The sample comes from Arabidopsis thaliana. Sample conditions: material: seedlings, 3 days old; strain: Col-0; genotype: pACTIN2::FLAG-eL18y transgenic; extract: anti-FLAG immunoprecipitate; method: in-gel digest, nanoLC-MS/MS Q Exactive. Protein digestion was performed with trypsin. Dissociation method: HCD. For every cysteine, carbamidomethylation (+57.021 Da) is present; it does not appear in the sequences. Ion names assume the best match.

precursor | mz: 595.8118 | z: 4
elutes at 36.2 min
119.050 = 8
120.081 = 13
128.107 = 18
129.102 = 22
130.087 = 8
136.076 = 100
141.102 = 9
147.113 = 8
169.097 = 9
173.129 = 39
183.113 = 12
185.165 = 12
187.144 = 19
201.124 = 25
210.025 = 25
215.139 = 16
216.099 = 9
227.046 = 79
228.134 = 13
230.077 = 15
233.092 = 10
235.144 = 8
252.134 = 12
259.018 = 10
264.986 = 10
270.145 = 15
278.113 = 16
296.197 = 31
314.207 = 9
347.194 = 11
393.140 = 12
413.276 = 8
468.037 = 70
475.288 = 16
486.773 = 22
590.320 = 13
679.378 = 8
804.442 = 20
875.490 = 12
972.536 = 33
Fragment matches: y1+ = 147.113, y3+ = 347.194, y4+ = 475.288, y5+ = 590.320, y7+ = 804.442, y8+ = 875.490, y9+ = 972.536, y9++ = 486.773, b2+ = 201.124, b3+ = 314.207, b4+ = 413.276, y1-H2O+ = 129.102, y1-NH3+ = 130.087, b2-H2O+ = 183.113, b3-H2O+ = 296.197, a2+ = 173.129, int(PA-CO) = 141.102, int(PA) = 169.097, int(TI-CO) = 187.144, int(TI) = 215.139, int(QS) = 216.099, int(VQ) = 228.134, int(ND) = 230.077, int(TPA-H2O) = 252.134, int(TPA) = 270.145, int(YN) = 278.113, int(YND) = 393.140, imm. Y = 136.076
Match: VTIVQSSTVYNDTPATIDKAEK
Confidence: 45%
Alternatives: VTIVQSSTVYNDTPATLDKAEK (45%)
The I/L forms fit the peaks equally well.
Observed mass: 2379.218 Da